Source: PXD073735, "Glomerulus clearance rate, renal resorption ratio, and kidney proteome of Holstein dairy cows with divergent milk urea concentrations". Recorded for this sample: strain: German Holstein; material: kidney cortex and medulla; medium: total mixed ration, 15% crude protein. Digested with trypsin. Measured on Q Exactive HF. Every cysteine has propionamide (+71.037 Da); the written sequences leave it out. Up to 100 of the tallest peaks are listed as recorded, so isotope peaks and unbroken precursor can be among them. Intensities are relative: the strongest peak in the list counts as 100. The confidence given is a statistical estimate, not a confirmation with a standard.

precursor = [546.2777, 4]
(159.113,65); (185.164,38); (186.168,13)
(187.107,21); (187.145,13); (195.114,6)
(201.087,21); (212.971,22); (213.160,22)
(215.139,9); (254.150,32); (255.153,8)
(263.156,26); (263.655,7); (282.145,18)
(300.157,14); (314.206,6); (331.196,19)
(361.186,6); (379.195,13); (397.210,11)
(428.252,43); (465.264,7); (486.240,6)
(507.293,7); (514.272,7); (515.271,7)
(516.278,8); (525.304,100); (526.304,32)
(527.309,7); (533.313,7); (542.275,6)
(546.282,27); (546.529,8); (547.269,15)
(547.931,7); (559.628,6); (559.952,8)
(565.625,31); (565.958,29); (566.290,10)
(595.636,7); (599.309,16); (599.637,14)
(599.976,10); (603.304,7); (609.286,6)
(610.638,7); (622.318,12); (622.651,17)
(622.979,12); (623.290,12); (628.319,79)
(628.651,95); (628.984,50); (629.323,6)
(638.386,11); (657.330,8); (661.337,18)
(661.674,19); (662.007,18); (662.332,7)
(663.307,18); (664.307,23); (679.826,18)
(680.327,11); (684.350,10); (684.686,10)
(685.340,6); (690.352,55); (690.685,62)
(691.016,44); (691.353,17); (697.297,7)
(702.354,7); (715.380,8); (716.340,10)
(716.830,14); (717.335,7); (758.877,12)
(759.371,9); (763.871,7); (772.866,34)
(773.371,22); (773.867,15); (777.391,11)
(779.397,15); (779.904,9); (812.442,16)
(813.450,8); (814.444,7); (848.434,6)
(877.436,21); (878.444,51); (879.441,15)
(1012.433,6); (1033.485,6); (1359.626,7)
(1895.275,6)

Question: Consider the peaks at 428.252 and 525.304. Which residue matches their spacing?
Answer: Here the gap is 97.052, a match for proline (P) with its residue mass of 97.053.

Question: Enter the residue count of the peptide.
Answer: The peptide is 20 residues long.

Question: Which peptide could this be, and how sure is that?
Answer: (+42.01)-ASVSTHENQEKGPHLPPPSK
Certainty: almost certain, 99%

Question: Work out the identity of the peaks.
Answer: 159.11 is int. SV-CO; 187.11 is int. SV; 195.11 is int. PP; 201.09 is b2; 254.15 is y5-H2O++; 263.16 is y5++; 263.66 is y5++ 13C; 282.15 is b3-H2O; 300.16 is b3; 331.20 is y3; 379.20 is int. PPPS; 428.25 is y4; 465.26 is y9++; 507.29 is y5-H2O; 525.30 is y5; 526.30 is y5 13C; 527.31 is y5 13C2; 546.28 is prec++++; 546.53 is prec++++ 13C; 565.63 is y15+++; 565.96 is y15+++ 13C; 566.29 is y15+++ 13C2; 599.31 is y16+++; 628.32 is y17+++; 628.65 is y17+++ 13C; 628.98 is y17+++ 13C2; 629.32 is y17+++ 13C3; 638.39 is y6; 661.34 is y18+++; 661.67 is y18+++ 13C; 662.01 is y18+++ 13C2; 690.35 is y19+++; 690.69 is y19+++ 13C; 691.02 is y19+++ 13C2; 691.35 is y19+++ 13C3; 772.87 is b14++; 773.37 is b14++ 13C; 773.87 is b14++ 13C2; 779.40 is y14++; 779.90 is y14++ 13C